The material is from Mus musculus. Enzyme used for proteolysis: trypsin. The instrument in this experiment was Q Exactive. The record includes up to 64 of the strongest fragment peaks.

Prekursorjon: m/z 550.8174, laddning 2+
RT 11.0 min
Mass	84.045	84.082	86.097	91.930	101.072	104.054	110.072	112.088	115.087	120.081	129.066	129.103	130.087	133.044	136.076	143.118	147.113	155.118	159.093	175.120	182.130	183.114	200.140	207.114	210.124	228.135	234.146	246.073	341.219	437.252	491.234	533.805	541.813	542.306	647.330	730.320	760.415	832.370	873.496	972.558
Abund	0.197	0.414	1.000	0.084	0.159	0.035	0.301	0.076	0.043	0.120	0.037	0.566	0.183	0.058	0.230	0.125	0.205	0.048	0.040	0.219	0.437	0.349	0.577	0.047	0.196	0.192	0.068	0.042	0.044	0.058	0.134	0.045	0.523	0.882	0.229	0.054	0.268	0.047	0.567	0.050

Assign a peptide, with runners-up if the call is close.
QVLIRPC[Carbamidomethyl]SK (0.99)

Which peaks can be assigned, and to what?
147.11	y1
234.15	y2
491.23	y4
647.33	y5
760.42	y6
873.50	y7
437.25	y7++
972.56	y8
228.14	b2
341.22	b3
129.10	y1-H2O
130.09	y1-NH3
210.12	b2-H2O
101.07	a1
200.14	a2
541.81	parent-H2O++
542.31	parent-NH3++
84.05	immonium Q-NH3
84.08	immonium K-NH3
86.10	immonium L/I
112.09	immonium R-NH3
133.04	immonium C(cam)

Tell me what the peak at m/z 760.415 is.
m/z 760.415 is due to y6, that is, the last 6 residues (IRPCSK), charge 1+.

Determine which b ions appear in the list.
b2 and b3.